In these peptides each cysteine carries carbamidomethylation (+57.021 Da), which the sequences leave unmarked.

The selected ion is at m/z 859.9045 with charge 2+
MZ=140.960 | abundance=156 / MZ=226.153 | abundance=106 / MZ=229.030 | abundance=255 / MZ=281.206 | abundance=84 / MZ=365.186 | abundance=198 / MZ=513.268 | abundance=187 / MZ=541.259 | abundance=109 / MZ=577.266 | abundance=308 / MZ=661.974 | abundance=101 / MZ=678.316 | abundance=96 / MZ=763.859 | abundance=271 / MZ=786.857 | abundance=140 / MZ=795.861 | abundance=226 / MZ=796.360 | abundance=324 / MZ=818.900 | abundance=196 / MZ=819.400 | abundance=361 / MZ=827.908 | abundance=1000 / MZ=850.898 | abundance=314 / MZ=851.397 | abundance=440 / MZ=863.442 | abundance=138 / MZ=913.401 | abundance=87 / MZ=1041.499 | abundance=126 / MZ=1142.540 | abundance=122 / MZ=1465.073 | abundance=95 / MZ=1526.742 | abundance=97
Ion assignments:
| m/z | ion |
|---|---|
| 365.186 | y3 |
| 577.266 | y5 |
| 678.316 | y6 |
| 863.442 | y8 |
| 795.861 | y14²⁺ |
| 226.153 | b2 |
| 541.259 | b5 |
| 913.401 | b8 |
| 1041.499 | b9 |
| 1142.540 | b10 |
| 786.857 | b14²⁺ |
| 763.859 | y14-CH4SO²⁺ |
| 513.268 | a5 |
| 827.908 | prec-CH4SO²⁺ |
| 850.898 | prec-H2O²⁺ |
| 851.397 | prec-NH3²⁺ |
| 796.360 | y14²⁺+i |
Ranked matches:
* KPAEDEWGKTPDAM(+15.99)K: near certain
Modified residues: oxidation on M14
Chemical formula: C74H115N19O26S
Calculated monoisotopic mass: 1717.7981 Da
Matched intensity: 76%
Cleavages seen: 9 of 14
Neutral mass: 1717.794 Da
Order not shown by the fragments: A3-D5, E6-W7, P11-D12, A13-M14

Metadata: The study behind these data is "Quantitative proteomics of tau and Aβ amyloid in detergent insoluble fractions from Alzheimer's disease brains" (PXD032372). The specimen is from Homo sapiens. Experimental condition: material: frontal cortex; clinical group: Alzheimer's disease. The proteins had been digested by trypsin. The fragmentation method was HCD, and the measurements were made on Orbitrap Eclipse.